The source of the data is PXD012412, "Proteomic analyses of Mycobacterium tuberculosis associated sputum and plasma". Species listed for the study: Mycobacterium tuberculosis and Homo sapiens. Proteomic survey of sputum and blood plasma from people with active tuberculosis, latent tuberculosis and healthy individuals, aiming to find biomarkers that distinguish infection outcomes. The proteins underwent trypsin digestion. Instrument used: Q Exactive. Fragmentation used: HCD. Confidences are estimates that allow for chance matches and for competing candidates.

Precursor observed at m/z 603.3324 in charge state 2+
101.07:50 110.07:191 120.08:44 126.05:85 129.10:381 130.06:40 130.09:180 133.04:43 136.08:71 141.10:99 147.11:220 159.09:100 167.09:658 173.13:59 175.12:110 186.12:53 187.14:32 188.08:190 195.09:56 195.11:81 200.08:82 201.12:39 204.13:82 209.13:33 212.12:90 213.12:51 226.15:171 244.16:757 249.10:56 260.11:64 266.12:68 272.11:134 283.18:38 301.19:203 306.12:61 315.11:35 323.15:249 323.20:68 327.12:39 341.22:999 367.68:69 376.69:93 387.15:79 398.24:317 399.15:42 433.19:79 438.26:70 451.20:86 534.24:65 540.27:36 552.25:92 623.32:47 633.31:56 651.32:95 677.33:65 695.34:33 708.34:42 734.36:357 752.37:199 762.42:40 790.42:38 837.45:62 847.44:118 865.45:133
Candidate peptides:
#1 (+57.02)-HQQTVTIPPK (confidence 65%)
#2 H(+57.02)QQTVTIPPK (confidence 25%)
Too few site-determining ions to place the modification firmly.
From protein: Complement C3 (C3, P01024)
Position in protein: 882-891
Species: Homo sapiens
Neutral mass: 1204.650 Da
Peak assignments (top candidate): Imm-Q 101.07; Imm-H 110.07; y1-18 129.10; y1-17 130.09; y1 147.11; a1 167.09; int TV-28 173.13; b1 195.09; int PP 195.11; int TV 201.12; y2-18 226.15; y2 244.16; b2-17 306.12; b2 323.15; y3-18 323.20; y3 341.22; b6-18^2 367.68; b6^2 376.69; b3-18 433.19; b3 451.20; b4-18 534.24; b4 552.25; a5 623.32; b5-18 633.31; b5 651.32; b6-18 734.36; b6 752.37; a7 837.45; b7-18 847.44; b7 865.45